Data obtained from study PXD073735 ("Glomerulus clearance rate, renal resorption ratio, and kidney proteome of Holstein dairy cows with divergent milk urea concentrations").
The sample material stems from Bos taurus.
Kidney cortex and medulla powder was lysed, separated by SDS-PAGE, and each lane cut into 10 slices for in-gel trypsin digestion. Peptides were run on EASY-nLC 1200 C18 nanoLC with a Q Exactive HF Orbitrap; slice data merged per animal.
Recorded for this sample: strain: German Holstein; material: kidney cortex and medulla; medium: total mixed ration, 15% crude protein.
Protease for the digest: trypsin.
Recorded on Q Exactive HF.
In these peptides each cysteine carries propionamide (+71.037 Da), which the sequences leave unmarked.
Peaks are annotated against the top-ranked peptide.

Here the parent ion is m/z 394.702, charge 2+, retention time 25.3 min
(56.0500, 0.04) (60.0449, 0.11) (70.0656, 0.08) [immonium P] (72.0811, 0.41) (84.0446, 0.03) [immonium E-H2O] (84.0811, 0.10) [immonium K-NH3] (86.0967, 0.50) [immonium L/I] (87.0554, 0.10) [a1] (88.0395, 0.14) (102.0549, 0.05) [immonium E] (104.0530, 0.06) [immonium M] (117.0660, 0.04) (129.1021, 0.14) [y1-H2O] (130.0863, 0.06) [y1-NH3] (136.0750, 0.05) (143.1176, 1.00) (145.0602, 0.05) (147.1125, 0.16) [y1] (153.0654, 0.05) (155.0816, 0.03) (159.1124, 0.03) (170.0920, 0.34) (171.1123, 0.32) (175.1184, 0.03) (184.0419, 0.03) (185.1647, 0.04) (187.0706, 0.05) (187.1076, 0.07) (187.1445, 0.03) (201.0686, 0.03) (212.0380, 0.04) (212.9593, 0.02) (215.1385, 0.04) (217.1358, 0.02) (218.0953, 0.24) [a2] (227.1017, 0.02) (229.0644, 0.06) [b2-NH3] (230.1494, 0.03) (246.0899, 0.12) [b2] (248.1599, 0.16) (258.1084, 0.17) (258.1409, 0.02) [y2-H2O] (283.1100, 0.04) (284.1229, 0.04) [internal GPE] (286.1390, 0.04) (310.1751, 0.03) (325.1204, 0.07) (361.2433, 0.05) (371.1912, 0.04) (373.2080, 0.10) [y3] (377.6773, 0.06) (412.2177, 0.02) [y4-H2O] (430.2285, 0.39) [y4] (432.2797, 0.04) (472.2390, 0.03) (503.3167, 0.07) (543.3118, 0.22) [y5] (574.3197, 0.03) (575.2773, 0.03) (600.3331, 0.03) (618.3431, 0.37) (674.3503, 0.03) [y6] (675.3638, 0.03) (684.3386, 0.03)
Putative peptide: NMIGPEK
Chance of being right: 99%
Modified residues: none | Chemical formula: C33H57N9O11S | Calculated mass: 787.3898 Da | Matched intensity: 36% | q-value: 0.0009 | From protein: Mitochondrial enolase superfamily member 1 (ENOSF1, Q2KIA9) | Protein positions: 239-245 | Protein's organism: Bos taurus | Precursor neutral mass: 787.389 Da
Likely also present: AVDAALTK, 2+, precursor 394.73. Ions: b2 171.1123, y2 248.1599, b3 286.1390, y3 361.2433, y4 432.2797, y5 503.3167, y6 618.3431